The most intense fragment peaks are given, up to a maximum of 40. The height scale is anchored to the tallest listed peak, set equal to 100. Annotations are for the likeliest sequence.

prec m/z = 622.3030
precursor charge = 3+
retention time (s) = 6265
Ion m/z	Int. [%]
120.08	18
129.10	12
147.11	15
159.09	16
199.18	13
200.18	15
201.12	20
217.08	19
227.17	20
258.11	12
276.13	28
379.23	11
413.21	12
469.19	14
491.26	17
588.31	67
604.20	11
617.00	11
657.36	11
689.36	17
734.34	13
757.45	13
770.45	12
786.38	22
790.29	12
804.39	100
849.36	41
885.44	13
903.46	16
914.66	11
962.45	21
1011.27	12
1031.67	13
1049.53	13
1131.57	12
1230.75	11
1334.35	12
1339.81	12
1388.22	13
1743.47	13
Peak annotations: y7 = 804.39, y5 = 588.31, b7 = 849.36, FQ internal = 276.13, y7-H2O = 786.38, b8 = 962.45, b2 = 217.08, immonium F = 120.08, y4 = 491.26, y6 = 689.36, y8 = 903.46, immonium W = 159.09, y1 = 147.11, y8-H2O = 885.44, b6 = 734.34, y1-H2O = 129.10, QE internal = 258.11, y10 = 1131.57
Shortlist:
* SEFQEIDLVDTPTWGK (prob. 99%)
Modifications: none; Mass error: -1.0 ppm; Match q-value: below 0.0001; Neutral mass: 1863.887 Da; Order taken from the database: S1-E2, F3-I6, T13-G15

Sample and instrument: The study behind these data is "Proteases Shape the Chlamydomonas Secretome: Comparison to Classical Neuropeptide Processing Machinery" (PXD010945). The material is from Chlamydomonas reinhardtii. Experimental condition: material: soluble secretome of mating gametes; extract: SDS-PAGE gel slice, tryptic digest. Peptides were generated by digestion with trypsin. MS/MS acquired on Orbitrap Fusion.